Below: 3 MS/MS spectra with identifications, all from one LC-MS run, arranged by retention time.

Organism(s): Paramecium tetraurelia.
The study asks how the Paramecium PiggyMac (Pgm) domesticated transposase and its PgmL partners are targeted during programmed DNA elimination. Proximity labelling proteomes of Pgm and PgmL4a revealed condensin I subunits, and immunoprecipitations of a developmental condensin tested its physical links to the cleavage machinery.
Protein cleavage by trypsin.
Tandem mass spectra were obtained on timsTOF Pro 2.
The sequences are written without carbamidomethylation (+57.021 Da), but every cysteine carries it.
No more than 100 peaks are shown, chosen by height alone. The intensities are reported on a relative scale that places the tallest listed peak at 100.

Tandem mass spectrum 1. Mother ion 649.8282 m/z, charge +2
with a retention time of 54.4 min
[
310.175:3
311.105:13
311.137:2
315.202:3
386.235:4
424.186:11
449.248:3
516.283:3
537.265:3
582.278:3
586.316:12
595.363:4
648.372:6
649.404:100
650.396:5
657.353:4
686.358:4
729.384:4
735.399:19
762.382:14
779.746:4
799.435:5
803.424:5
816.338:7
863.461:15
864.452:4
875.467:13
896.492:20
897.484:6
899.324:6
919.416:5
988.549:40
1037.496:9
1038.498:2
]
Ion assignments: 311.105 -> b2, 424.186 -> b3, 537.265 -> b4, 762.382 -> y7, 875.467 -> y8, 988.549 -> y9
Matches:
1. YM(ox)LLCEVAVGK | 0.90
Error: +0.6 ppm
Explained intensity: 26%

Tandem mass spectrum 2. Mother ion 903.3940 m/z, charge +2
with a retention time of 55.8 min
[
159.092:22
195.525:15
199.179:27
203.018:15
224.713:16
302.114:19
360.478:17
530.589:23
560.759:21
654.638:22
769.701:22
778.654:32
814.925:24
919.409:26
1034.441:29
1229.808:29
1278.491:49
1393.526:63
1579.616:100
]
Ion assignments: 159.092 -> imm(W), 199.179 -> a2, 302.114 -> internal WD, 919.409 -> y8, 1034.441 -> y9, 1278.491 -> y11, 1393.526 -> y12, 1579.616 -> y13
Matches:
1. IIWDDEDEDDNSAIR | 0.90
Error: -0.9 ppm
Explained intensity: 59%
Protein: SUMO-activating enzyme subunit (UBA2, Q2Q4H0)
Location: 405-419

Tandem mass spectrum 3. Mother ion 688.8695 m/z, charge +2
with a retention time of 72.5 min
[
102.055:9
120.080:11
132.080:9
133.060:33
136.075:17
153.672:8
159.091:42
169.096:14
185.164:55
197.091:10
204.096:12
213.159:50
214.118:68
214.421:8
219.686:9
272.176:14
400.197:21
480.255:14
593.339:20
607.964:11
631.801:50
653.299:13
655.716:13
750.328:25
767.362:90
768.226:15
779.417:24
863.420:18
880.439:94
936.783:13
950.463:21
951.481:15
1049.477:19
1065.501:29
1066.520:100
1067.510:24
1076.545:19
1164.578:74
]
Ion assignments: 120.080 -> imm(F), 159.091 -> imm(W), 185.164 -> a2, 213.159 -> b2, 480.255 -> y4, 593.339 -> y5, 767.362 -> b7-NH3, 779.417 -> y6, 1065.501 -> y9, 1164.578 -> y10
Matches:
1. VLVDGNWIGFTR | 0.90
Error: -0.3 ppm
Explained intensity: 38%